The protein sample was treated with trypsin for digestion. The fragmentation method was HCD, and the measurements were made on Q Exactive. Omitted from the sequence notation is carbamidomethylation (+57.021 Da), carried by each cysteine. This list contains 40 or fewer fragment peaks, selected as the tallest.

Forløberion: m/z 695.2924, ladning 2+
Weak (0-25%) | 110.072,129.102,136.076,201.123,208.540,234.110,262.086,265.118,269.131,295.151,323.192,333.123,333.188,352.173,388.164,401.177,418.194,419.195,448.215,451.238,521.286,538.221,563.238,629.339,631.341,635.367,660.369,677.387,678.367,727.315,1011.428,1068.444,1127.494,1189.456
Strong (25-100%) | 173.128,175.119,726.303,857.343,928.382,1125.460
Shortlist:
#1 TVGGM(ox)AMYDDSAR: secure, 99%
PTMs: oxidation on M5
Theoretical neutral mass: 1388.5701 Da
Error: +0.1 ppm
Explained intensity: 69%
Measured neutral mass: 1388.570 Da
Peak labels: {"136.076": "immonium Y", "173.128": "a2", "175.119": "y1", "201.123": "b2", "262.086": "int GGM(ox)", "333.123": "int GGM(ox)A", "333.188": "y3", "448.215": "y4", "563.238": "y5", "726.303": "y6", "857.343": "y7", "928.382": "y8", "1068.444": "y10-64", "1125.460": "y11-64", "1189.456": "y11"}